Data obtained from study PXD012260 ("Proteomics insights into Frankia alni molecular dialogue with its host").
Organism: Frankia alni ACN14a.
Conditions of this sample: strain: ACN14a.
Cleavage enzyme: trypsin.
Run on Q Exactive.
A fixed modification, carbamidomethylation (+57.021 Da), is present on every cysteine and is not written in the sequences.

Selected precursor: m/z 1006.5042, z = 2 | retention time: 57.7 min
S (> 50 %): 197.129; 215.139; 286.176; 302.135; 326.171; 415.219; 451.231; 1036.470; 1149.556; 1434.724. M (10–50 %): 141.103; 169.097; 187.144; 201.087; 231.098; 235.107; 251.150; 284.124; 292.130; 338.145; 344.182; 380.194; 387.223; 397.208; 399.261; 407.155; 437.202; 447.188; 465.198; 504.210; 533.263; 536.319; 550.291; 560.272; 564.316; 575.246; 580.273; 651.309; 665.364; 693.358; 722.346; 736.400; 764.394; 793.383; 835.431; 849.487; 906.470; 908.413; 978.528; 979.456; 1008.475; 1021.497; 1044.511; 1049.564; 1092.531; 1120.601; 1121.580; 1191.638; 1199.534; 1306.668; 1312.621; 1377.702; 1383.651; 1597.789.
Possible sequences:
  ITEAYGADAAAEIAEHLPAV, probability 0.99
Mods: none; Elemental formula: C89H138N22O31; Intensity explained: 63%; Bonds covered: 16 of 19; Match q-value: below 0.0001; Protein match: Adenosine kinase (adoK, Q0RFH7); Protein's organism: Frankia alni; Order not shown by the fragments: I1-T2, P18-V20
Annotated peaks: {"internal PA-CO": 141.103, "internal PA": 169.097, "a2": 187.144, "b2-H2O": 197.129, "internal EA": 201.087, "b2": 215.139, "internal TE": 231.098, "internal AY": 235.107, "internal HL": 251.150, "internal TEA-H2O": 284.124, "y3": 286.176, "internal AYG": 292.130, "internal TEA": 302.135, "b3-H2O": 326.171, "internal AEH": 338.145, "b3": 344.182, "internal EHL": 380.194, "a4": 387.223, "b4-H2O": 397.208, "y4": 399.261, "internal YGAD": 407.155, "b4": 415.219, "internal IAEH": 451.231, "internal TEAY": 465.198, "y5": 536.319, "b5-H2O": 560.272, "y6": 665.364, "y7": 736.400, "y8": 849.487, "y9": 978.528, "y10": 1049.564, "y11": 1120.601, "y12": 1191.638, "y13": 1306.668, "y14": 1377.702, "y15": 1434.724, "y16": 1597.789}